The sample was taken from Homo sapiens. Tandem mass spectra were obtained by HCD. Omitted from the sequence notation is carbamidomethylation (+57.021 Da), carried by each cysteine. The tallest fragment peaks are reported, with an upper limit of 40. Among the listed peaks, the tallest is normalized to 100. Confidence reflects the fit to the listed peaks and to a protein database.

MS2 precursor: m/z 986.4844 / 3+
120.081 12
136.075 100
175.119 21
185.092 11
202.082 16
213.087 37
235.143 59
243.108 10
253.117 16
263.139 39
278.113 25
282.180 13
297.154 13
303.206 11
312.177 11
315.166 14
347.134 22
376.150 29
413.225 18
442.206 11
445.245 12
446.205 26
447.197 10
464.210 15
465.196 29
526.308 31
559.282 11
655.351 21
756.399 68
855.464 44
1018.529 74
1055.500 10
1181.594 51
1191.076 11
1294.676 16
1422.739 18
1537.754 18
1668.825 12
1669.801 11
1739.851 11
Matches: {"VYNSIGTINQQAMDQLYYVTELTHR": "very strong"}
Modifications: none
Molecular formula: C130H201N35O42S
Calculated mass: 2956.4389 Da
Error: -2.5 ppm
Backbone bonds with an ion: 17 of 24
Protein match: Guanylate-binding protein 1 (GBP1, P32455)
Location: 127-151
Species: Homo sapiens
Precursor neutral mass: 2956.431 Da
Order not shown by the fragments: V1-Y2, N3-S4, G6-I8, N9-Q11, A12-M13
Peak identities: 136.075: immonium Y; 1018.529: y(8); 756.399: y(6); 235.143: a(2); 1181.594: y(9); 855.464: y(7); 263.139: b(2); 526.308: y(4); 446.205: b(4)-H2O; 278.113: int(YN); 175.119: y(1); 655.351: y(5); 1537.754: y(12); 1422.739: y(11); 413.225: y(3); 202.082: int(NS); 1294.676: y(10); 464.210: b(4); 315.166: int(NSI); 297.154: int(NSI-H2O); 1191.076: y(20)++; 442.206: int(NQQA); 1739.851: y(14); 559.282: b(5)-H2O; 312.177: y(2); 243.108: int(NQ); 1055.500: y(17)++